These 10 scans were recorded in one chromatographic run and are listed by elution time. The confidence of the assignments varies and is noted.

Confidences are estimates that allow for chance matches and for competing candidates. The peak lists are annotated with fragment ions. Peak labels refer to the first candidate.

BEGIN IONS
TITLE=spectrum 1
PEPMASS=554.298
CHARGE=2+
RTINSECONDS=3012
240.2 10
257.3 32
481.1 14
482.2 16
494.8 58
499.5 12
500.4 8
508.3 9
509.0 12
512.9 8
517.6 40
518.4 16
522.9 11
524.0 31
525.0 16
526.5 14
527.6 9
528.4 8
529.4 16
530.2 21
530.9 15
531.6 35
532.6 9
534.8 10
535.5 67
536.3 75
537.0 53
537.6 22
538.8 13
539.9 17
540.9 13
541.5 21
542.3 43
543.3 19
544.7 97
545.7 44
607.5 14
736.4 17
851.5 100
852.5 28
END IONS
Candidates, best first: unknown

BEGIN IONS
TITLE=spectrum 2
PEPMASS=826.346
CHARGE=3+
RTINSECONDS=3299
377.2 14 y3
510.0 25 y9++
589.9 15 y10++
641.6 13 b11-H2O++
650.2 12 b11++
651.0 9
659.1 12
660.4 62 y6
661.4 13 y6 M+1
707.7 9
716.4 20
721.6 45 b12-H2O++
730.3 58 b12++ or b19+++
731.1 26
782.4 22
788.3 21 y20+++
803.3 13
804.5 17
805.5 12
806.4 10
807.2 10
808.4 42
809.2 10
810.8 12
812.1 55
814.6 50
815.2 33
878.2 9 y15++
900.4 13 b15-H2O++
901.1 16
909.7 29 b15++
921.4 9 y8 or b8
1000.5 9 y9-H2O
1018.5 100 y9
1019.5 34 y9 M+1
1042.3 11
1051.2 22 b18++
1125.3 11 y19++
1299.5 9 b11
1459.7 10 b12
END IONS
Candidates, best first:
1. DIGYHHTPYTNC(+57.02)PTC(+57.02)PADSDR, probable

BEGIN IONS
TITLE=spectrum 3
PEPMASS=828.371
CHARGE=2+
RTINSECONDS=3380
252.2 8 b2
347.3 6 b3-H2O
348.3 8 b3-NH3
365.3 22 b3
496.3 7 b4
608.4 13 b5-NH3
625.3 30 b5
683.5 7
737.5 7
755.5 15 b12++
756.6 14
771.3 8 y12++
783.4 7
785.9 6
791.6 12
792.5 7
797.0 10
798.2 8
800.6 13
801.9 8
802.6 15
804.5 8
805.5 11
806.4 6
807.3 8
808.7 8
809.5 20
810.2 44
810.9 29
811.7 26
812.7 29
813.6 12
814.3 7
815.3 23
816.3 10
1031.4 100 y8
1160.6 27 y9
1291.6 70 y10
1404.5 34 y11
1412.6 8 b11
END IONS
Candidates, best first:
1. NHIMEPC(+57.02)IEC(+57.02)QPK, confident

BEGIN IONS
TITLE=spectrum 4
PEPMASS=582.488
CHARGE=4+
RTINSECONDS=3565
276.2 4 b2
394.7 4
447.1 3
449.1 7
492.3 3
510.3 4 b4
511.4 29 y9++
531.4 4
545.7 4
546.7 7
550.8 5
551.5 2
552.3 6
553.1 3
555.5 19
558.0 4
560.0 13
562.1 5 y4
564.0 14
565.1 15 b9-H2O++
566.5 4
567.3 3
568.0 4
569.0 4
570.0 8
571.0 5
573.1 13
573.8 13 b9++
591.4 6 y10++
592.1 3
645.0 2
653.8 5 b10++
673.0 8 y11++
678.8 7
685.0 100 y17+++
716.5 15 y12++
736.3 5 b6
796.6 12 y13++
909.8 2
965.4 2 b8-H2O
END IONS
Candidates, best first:
1. DC(+57.02)PHIIC(+57.02)SYC(+57.02)GATDDHYSR, confident

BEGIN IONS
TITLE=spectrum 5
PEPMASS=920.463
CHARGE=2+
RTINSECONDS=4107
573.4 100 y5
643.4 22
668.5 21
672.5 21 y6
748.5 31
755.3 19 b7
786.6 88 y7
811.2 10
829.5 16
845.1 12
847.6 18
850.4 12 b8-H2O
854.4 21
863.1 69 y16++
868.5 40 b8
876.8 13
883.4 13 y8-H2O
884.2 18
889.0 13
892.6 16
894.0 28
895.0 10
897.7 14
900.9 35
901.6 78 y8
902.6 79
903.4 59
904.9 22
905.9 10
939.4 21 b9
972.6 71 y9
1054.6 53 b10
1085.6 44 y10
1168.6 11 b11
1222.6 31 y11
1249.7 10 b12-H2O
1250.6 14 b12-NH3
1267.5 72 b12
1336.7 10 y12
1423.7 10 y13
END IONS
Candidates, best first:
1. DSTLSNHLADNVPSTLR, confident

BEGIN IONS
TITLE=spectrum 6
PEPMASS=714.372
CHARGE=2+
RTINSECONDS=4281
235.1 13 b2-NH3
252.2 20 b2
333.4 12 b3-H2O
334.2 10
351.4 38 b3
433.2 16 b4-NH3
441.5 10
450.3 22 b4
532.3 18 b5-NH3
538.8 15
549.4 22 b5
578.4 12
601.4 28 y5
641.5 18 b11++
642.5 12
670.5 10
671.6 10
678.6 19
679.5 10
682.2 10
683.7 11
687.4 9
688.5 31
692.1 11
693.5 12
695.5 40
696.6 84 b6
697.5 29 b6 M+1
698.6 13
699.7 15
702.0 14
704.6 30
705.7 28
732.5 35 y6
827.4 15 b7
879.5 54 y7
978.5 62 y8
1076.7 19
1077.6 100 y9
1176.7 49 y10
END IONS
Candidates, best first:
1. NHVVVFMPEIDK, confident

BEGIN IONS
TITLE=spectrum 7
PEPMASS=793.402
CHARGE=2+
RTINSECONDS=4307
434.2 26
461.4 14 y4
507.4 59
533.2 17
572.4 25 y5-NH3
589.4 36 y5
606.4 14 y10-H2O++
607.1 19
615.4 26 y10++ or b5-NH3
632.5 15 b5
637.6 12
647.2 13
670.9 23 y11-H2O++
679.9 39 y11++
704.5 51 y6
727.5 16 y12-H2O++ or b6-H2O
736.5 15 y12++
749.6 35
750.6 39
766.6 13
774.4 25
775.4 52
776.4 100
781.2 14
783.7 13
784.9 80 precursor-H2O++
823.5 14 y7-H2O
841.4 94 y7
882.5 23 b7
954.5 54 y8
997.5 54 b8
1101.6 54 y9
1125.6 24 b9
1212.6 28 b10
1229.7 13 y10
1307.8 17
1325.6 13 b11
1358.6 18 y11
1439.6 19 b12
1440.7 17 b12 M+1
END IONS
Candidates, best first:
1. NLEQFIHDQSLNK, confident

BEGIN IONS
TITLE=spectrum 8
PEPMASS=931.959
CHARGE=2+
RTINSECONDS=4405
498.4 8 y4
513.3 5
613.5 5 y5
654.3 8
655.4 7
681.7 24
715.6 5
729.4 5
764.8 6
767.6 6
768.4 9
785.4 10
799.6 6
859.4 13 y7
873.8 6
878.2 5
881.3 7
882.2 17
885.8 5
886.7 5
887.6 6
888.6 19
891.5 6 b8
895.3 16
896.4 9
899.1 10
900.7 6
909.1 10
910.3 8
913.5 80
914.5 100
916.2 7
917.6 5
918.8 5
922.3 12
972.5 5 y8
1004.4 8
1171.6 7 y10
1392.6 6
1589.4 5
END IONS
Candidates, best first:
1. VHVENLAQLMDDSHVR, probable

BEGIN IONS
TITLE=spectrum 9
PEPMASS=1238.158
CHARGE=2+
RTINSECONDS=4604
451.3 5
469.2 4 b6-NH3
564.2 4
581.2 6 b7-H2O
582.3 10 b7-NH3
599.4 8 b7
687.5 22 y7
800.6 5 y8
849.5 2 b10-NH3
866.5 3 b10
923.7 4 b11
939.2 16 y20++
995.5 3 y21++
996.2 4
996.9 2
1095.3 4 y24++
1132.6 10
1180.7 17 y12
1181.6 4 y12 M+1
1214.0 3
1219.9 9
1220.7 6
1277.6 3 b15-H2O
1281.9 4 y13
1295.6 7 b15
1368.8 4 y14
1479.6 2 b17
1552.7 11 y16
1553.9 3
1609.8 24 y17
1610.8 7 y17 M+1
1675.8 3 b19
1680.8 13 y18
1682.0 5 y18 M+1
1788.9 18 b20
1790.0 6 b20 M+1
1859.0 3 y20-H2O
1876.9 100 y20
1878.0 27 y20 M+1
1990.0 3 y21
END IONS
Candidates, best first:
1. NATGAAIPVAGPSSTPSPVIPVADASK, probable

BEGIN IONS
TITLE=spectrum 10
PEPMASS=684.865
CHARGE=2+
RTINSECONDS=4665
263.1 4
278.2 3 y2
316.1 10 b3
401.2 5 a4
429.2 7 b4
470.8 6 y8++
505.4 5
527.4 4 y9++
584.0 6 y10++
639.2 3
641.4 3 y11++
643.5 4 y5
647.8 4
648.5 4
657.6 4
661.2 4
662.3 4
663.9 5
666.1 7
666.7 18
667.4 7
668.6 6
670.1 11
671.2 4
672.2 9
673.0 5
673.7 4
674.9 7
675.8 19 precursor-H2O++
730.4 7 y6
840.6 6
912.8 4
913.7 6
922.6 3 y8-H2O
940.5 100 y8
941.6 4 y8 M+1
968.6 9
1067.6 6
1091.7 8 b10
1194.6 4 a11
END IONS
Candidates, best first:
1. SDLLPISLHDMK, confident

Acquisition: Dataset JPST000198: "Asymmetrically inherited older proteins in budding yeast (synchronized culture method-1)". The sample was sourced from Saccharomyces cerevisiae. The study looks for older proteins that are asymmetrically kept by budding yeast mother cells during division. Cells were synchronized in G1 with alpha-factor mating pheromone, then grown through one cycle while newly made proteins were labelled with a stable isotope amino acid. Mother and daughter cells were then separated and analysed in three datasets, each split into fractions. Alpha-factor G1 arrest, one synchronized cycle with stable isotope amino acid pulse labelling of new proteins, separation of mother and daughter cells, protein fractionation into up to 24 fractions, LC-MS/MS on LTQ Orbitrap. Sample conditions: material: mother cells; treatment: alpha-factor synchronization; time: one cell cycle after G1 release; fraction: fraction 8. The proteins had been digested by trypsin. The instrument used was LTQ Orbitrap. Expect fragment mass errors of up to 0.5 m/z.